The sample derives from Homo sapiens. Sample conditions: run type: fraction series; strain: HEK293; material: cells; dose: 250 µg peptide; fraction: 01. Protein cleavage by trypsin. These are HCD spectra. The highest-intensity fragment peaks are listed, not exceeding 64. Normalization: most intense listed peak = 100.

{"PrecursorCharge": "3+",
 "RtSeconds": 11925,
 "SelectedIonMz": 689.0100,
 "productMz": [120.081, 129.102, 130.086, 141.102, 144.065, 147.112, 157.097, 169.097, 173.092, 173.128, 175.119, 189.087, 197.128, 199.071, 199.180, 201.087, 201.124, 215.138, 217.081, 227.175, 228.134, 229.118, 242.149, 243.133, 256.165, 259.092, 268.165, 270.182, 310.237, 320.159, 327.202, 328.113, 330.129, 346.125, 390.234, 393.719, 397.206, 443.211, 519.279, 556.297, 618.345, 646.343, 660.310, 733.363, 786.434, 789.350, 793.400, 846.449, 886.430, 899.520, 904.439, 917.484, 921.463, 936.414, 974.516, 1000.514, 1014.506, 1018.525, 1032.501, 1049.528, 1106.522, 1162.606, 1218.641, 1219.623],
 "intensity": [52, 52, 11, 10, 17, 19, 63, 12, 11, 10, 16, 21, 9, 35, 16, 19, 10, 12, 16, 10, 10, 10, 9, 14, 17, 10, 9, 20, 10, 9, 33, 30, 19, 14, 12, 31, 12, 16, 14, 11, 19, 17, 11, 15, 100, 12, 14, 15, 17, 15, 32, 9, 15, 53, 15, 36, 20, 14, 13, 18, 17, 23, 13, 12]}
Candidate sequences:
  (carb)-LVSQDNFGFDLPAVEAATK, firm, 99%
Chemical formula: C92H141N23O31
Share of listed intensity explained: 35%
Species: Homo sapiens
Observed mass: 2064.008 Da
Fragment assignments:
- y1, 147.112
- y4, 390.234
- y5, 519.279
- y6, 618.345
- y8, 786.434
- y8++, 393.719
- y9, 899.520
- y12, 1218.641
- b1, 157.097
- b2, 256.165
- y1-NH3, 130.086
- a1, 129.102
- int PAV, 268.165
- int DLPA, 397.206
- imm. F, 120.081